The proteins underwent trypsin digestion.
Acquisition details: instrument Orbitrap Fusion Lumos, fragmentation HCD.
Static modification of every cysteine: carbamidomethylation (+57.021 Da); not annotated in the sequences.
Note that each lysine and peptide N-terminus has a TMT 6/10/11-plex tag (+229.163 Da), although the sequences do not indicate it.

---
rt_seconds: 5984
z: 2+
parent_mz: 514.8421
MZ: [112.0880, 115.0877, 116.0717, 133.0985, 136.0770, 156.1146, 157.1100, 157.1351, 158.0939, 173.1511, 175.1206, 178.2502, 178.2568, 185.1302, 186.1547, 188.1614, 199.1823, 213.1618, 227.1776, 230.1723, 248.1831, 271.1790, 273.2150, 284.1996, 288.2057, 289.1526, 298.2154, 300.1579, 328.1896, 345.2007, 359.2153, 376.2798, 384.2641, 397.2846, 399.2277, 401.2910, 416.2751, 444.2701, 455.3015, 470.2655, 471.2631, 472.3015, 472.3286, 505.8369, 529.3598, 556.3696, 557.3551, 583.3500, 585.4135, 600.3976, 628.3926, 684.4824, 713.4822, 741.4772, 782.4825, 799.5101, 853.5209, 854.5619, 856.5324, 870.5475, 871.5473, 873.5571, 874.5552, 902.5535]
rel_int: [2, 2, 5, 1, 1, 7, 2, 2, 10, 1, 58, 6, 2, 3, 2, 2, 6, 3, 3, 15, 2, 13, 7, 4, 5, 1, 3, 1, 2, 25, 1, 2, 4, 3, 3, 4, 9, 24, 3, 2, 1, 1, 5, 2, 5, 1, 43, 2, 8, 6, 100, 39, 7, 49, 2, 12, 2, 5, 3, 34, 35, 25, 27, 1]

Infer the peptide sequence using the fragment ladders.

Precursor: m/z 514.8421; charge: 2+; neutral mass: 1027.670 Da.

y ladder from the C-terminus, baseline water + proton = 19.018:
y1 175.1206: +156.1028 = R
y2 288.2057: +113.0851 = L/I
y3 401.2910: +113.0853 = L/I
y4 472.3286: +71.0376 = A
y5 585.4135: +113.0849 = L/I
y6 684.4824: +99.0689 = V
Remaining mass between the last y ion and MH+: 344.19 = D with the terminal +229.16

b ions, from the N-terminus, starting at a proton (1.007):
b1 345.2007: +344.1934 = D with the terminal +229.16
b2 444.2701: +99.0694 = V
b3 557.3551: +113.0850 = L/I
b4 628.3926: +71.0375 = A
b5 741.4772: +113.0846 = L/I
b6 854.5619: +113.0847 = L/I
Taking water and the last b ion from MH+ leaves 156.10 = R

So the match is DVLALIR, and its mass works out to 1027.659 Da. The mass differences alone cannot distinguish L from I.

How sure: 0.99
Fragment matches: 175.1206 is y1+, 288.2057 is y2+, 401.2910 is y3+, 472.3286 is y4+, 585.4135 is y5+, 684.4824 is y6+, 345.2007 is b1+, 444.2701 is b2+, 557.3551 is b3+, 628.3926 is b4+, 741.4772 is b5+, 854.5619 is b6+, 157.1100 is y1-H2O+, 158.0939 is y1-NH3+, 271.1790 is y2-NH3+, 384.2641 is y3-NH3+, 455.3015 is y4-NH3+, 416.2751 is a2+, 529.3598 is a3+, 600.3976 is a4+, 713.4822 is a5+, 505.8369 is prec-H2O++, 157.1351 is internal LA-CO, 185.1302 is internal LA, 199.1823 is internal LI-CO, 213.1618 is internal VL, 227.1776 is internal LI, 284.1996 is internal VLA, 298.2154 is internal LAL, 397.2846 is internal VLAL, 112.0880 is Imm-R-NH3, 230.1723 is tag ion